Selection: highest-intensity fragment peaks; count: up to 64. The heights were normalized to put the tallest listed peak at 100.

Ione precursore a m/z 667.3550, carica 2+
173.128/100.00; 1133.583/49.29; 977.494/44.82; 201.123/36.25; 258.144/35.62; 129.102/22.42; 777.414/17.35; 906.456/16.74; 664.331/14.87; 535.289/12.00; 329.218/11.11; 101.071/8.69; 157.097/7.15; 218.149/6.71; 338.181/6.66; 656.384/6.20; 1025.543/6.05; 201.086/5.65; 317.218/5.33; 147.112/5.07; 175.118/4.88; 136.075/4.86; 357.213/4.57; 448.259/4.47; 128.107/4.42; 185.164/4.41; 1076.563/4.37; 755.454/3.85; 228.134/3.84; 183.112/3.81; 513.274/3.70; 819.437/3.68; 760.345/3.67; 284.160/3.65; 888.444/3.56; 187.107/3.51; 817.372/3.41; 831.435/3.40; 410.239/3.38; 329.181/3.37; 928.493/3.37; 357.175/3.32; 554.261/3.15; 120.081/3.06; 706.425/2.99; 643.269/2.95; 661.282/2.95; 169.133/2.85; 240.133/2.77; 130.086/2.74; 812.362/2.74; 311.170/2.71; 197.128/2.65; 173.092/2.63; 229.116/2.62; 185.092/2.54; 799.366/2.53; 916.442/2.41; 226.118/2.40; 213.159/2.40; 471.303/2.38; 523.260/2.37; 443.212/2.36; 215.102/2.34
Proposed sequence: TVGVAEIESMVAK
Probability: 0.99
Modified residues: none | Monoisotopic mass: 1332.6959 Da | Precursor mass error: -0.3 ppm | Intensity explained: 77% | Bond coverage: 11 of 12 | Organism: Vibrio cholerae
Annotation: 129.102 y1-H2O+, 130.086 y1-NH3+, 147.112 y1+, 157.097 int(VG), 173.092 int(AE-CO), 173.128 a2+, 183.112 b2-H2O+, 201.086 int(AE), 201.123 b2+, 218.149 y2+, 228.134 int(GVA), 240.133 b3-H2O+, 258.144 b3+, 317.218 y3+, 329.218 a4+, 357.175 int(GVAE), 357.213 b4+, 410.239 b5-H2O+, 443.212 int(AEIE), 448.259 y4+, 535.289 y5+, 664.331 y6+, 777.414 y7+, 888.444 y8-H2O+, 906.456 y8+, 977.494 y9+, 1076.563 y10+, 1133.583 y11+

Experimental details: Organism(s): Vibrio cholerae O1 biovar El Tor str. N16961. Anti-FLAG co-immunoprecipitation from mid-log LB cultures; SP3 cleanup, reduction, alkylation, trypsin digestion; nanoLC on Acclaim PepMap C18 (50 cm) coupled to Q Exactive Plus; Proteome Discoverer SequestHT search. The sample: material: cell lysate immunoprecipitate; genotype: wild type with SPA-tagged vcdP over-expression plasmid; treatment: anti-FLAG pull-down; medium: LB; time: mid-log phase. The proteins had been digested by trypsin. Fragment spectra were generated by HCD and measured on Q Exactive Plus.